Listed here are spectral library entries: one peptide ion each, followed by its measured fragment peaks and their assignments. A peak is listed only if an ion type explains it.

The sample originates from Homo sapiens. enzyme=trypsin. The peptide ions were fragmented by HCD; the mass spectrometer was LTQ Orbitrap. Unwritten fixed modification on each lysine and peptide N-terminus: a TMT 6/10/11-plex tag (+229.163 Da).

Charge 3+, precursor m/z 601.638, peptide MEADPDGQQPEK
m/z:185.092; I:4; ann:internal DP-CO
m/z:186.087; I:8; ann:internal GQ
m/z:213.087; I:18; ann:internal DP
m/z:230.170; I:49; ann:whole tag
m/z:270.109; I:4; ann:internal PDG
m/z:301.689; I:8; ann:y3++
m/z:333.216; I:4; ann:a1+
m/z:356.713; I:6; ann:y4-H2O++
m/z:361.211; I:8; ann:b1+
m/z:376.276; I:33; ann:y1+
m/z:398.167; I:3; ann:internal PDGQ
m/z:462.259; I:4; ann:a2+
m/z:487.308; I:7; ann:y2-H2O+
m/z:490.253; I:17; ann:b2+
m/z:505.318; I:21; ann:y2+
m/z:533.296; I:3; ann:a3+
m/z:561.291; I:13; ann:b3+
m/z:658.308; I:3; ann:b4-H2O+
m/z:676.317; I:100; ann:b4+
m/z:712.418; I:2; ann:y4-H2O+
m/z:713.403; I:8; ann:y4-NH3+
m/z:730.429; I:3; ann:y4+
m/z:888.397; I:15; ann:b6+
m/z:945.418; I:6; ann:b7+
m/z:1045.487; I:2; ann:a8+
m/z:1073.478; I:3; ann:b8+
Certainty: 99%

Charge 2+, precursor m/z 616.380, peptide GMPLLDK
m/z:230.171; I:100; ann:whole tag
m/z:259.197; I:5; ann:a1+
m/z:287.192; I:33; ann:b1+
m/z:376.276; I:50; ann:y1+
m/z:390.238; I:29; ann:a2+
m/z:418.233; I:27; ann:b2+
m/z:491.304; I:12; ann:y2+
m/z:515.287; I:3; ann:b3+
m/z:600.373; I:5; ann:a4+
m/z:604.389; I:11; ann:y3+
m/z:628.370; I:13; ann:b4+
m/z:741.456; I:6; ann:b5+
m/z:814.524; I:27; ann:y5+
m/z:856.483; I:13; ann:b6+
Certainty: 99%

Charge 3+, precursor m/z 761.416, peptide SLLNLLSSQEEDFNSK
m/z:120.081; I:16; ann:imm. F
m/z:147.076; I:2; ann:internal SS-CO
m/z:157.061; I:4; ann:internal SS-H2O
m/z:175.071; I:3; ann:internal SS
m/z:183.113; I:2; ann:internal LS-H2O
m/z:201.123; I:4; ann:internal LS
m/z:216.098; I:8; ann:internal SQ
m/z:228.135; I:2; ann:internal LN
m/z:230.170; I:24; ann:whole tag
m/z:241.082; I:9; ann:internal EE-H2O
m/z:245.078; I:3; ann:internal ED
m/z:258.109; I:5; ann:internal QE
m/z:259.093; I:2; ann:internal EE
m/z:285.120; I:2; ann:internal SSQ-H2O
m/z:303.131; I:2; ann:internal SSQ
m/z:317.202; I:8; ann:b1+
m/z:345.142; I:3; ann:internal SQE
m/z:376.276; I:19; ann:y1+
m/z:402.292; I:4; ann:a2+
m/z:430.287; I:20; ann:b2+
m/z:445.299; I:2; ann:y2-H2O+
m/z:463.308; I:28; ann:y2+
m/z:515.377; I:3; ann:a3+
m/z:543.371; I:27; ann:b3+
m/z:559.339; I:2; ann:y3-H2O+
m/z:560.325; I:8; ann:y3-NH3+
m/z:577.351; I:28; ann:y3+
m/z:629.420; I:5; ann:a4+
m/z:657.414; I:100; ann:b4+
m/z:707.395; I:3; ann:y4-NH3+
m/z:724.419; I:17; ann:y4+
m/z:742.503; I:12; ann:a5+
m/z:770.498; I:63; ann:b5+
m/z:822.421; I:2; ann:y5-NH3+
m/z:839.447; I:13; ann:y5+
m/z:855.593; I:2; ann:a6+
m/z:883.581; I:21; ann:b6+
m/z:950.481; I:4; ann:y6-H2O+
m/z:951.469; I:3; ann:y6-NH3+
m/z:952.604; I:5; ann:b7-H2O+
m/z:968.488; I:10; ann:y6+
m/z:970.615; I:9; ann:b7+
m/z:1039.640; I:3; ann:b8-H2O+
m/z:1079.521; I:2; ann:y7-H2O+
m/z:1097.533; I:7; ann:y7+
m/z:1208.562; I:2; ann:y8-NH3+
m/z:1399.649; I:2; ann:y10+
Certainty: 99%

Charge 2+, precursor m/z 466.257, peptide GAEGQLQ
m/z:147.077; I:100; ann:y1+
m/z:186.087; I:6; ann:internal GQ
m/z:230.170; I:37; ann:whole tag
m/z:243.135; I:4; ann:y2-NH3+
m/z:259.197; I:5; ann:a1+
m/z:260.161; I:14; ann:y2+
m/z:287.192; I:29; ann:b1+
m/z:330.234; I:12; ann:a2+
m/z:358.228; I:31; ann:b2+
m/z:459.277; I:15; ann:a3+
m/z:487.272; I:49; ann:b3+
m/z:516.298; I:5; ann:a4+
m/z:526.282; I:5; ann:b4-H2O+
m/z:544.293; I:53; ann:b4+
m/z:644.357; I:62; ann:a5+
m/z:655.324; I:2; ann:b5-NH3+
m/z:672.352; I:59; ann:b5+
Certainty: 98%

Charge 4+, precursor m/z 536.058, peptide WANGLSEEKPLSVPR
m/z:158.093; I:4; ann:y1-NH3+
m/z:159.092; I:9; ann:imm. W
m/z:175.119; I:14; ann:y1+
m/z:230.171; I:100; ann:whole tag
m/z:255.145; I:12; ann:y2-NH3+
m/z:272.173; I:10; ann:y2+
m/z:416.250; I:10; ann:b1+
m/z:458.272; I:10; ann:y4+
m/z:487.287; I:6; ann:b2+
m/z:513.338; I:11; ann:y7++
m/z:571.357; I:6; ann:y5+
m/z:577.861; I:4; ann:y8++
m/z:578.361; I:6; ann:y8++ iso1
m/z:601.329; I:12; ann:b3+
m/z:642.379; I:6; ann:y9++
m/z:658.351; I:43; ann:b4+
m/z:668.411; I:24; ann:y6+
m/z:685.895; I:20; ann:y10++
m/z:703.383; I:7; ann:internal SEEK
m/z:771.437; I:5; ann:b5+
Certainty: 99%